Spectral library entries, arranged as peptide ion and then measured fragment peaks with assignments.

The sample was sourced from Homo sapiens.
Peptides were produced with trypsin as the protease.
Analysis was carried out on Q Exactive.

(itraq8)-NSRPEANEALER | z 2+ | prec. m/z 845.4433
112.087 | 132 <imm R-NH3>
130.098 | 72
141.093 | 72
143.100 | 129
145.100 | 110
145.110 | 51
147.110 | 71
157.108 | 47 <y1-H2O>
158.092 | 133 <y1-NH3>
160.088 | 269
161.110 | 52
162.094 | 372
163.111 | 64
175.119 | 999 <y1>
201.183 | 241
203.184 | 87
219.193 | 124
226.118 | 51
269.124 | 108
305.209 | 56 <cleaved tag>
365.224 | 50
400.219 | 48 <y3-NH3>
419.252 | 233 <b1>
471.255 | 60 <y4-NH3>
488.283 | 413 <y4>
506.285 | 52 <b2>
523.308 | 61
537.284 | 119 <b7++>
587.808 | 102
601.806 | 268 <b8++>
617.334 | 50 <y5>
620.365 | 149
636.827 | 69
637.324 | 477 <b9++>
645.358 | 172 <b3-NH3>
662.384 | 160 <b3>
693.864 | 139 <b10++>
758.383 | 82 <b11++>
758.883 | 86 <b11++ 13C>
802.406 | 171 <y7>
815.426 | 175
824.434 | 78
827.930 | 65
828.416 | 94
836.437 | 149 <precursor-H2O++>
836.931 | 577 <precursor-NH3++>
860.484 | 57 <a5>
888.482 | 116 <b5>
1028.501 | 382 <y9>
1073.553 | 50 <b7>
1174.607 | 106 <a8>
1202.595 | 139 <b8>
1203.621 | 72
1254.598 | 55 <y11-NH3>
1273.654 | 73 <b9>
1325.659 | 75
1351.621 | 63
1358.719 | 54
1368.651 | 150
1386.714 | 56 <b10>
1487.772 | 146 <a11>
1515.772 | 161 <b11>
1533.812 | 64
1534.774 | 51
Assignment confidence: high

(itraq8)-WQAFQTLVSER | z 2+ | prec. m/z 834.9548
101.071 | 170 <imm Q>
102.055 | 125 <imm E>
104.053 | 110
110.072 | 999
130.065 | 161
136.076 | 327
139.086 | 152
141.093 | 315
141.102 | 160
143.100 | 376
145.100 | 382
145.110 | 229
147.109 | 357
149.117 | 121
158.092 | 118 <y1-NH3>
159.092 | 229 <imm W>
160.087 | 122
161.110 | 103
162.094 | 126
163.098 | 217
163.111 | 167
170.060 | 141
173.092 | 404
175.119 | 680 <y1>
189.088 | 122
199.108 | 104
201.183 | 821
203.184 | 423
205.190 | 211
219.193 | 410
221.194 | 209
223.201 | 104
227.103 | 196
229.116 | 244
246.156 | 288
255.085 | 138
259.092 | 156
304.225 | 165
305.208 | 343
374.229 | 107
391.194 | 160 <y3>
418.292 | 193
433.267 | 200
451.315 | 475
463.293 | 240 <a1>
465.241 | 101
491.288 | 314 <b1>
567.304 | 136
582.314 | 202
614.821 | 115
619.349 | 227 <b2>
659.439 | 108
690.386 | 155 <b3>
696.344 | 104
704.393 | 104 <y6>
716.459 | 176
832.456 | 122 <y7>
863.515 | 135
979.519 | 214 <y8>
1050.555 | 350 <y9>
1161.597 | 144 <y10-NH3>
1178.616 | 400 <y10>
1364.695 | 705
1366.721 | 116
Assignment confidence: high

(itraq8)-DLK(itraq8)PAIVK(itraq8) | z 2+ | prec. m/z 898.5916
110.072 | 111
138.055 | 43
139.087 | 102
141.093 | 139
141.102 | 141
143.100 | 316
145.100 | 450
145.110 | 144
147.108 | 243
149.117 | 86
157.097 | 49
159.104 | 76
160.088 | 176
161.110 | 93
162.094 | 178
163.098 | 371
163.111 | 197
165.117 | 67
169.098 | 77
171.076 | 47
175.119 | 75
188.111 | 52
201.182 | 999
203.184 | 276
205.190 | 206
219.192 | 488
221.194 | 148
223.201 | 89
282.182 | 62 <int(PAI)>
305.209 | 237 <cleaved tag>
323.220 | 65
362.229 | 77
388.285 | 77
420.236 | 570 <b1>
451.315 | 435 <y1>
461.300 | 98
483.313 | 46
505.326 | 62 <a2>
529.366 | 72
532.336 | 85
533.320 | 149 <b2>
550.389 | 159 <y2>
567.363 | 94 <b5++>
613.374 | 43
623.904 | 80 <b6++>
661.417 | 80
663.468 | 77 <y3>
683.350 | 52
688.972 | 79 <y7++>
737.484 | 50
747.439 | 124
789.503 | 134
796.423 | 49
831.559 | 352 <y5>
890.475 | 44
937.628 | 72 <a3>
965.618 | 329 <b3>
1072.734 | 47
1133.704 | 45 <b5>
1246.784 | 61 <b6>
1273.778 | 94
1345.849 | 58 <b7>
1491.984 | 184
1655.845 | 166
Assignment confidence: high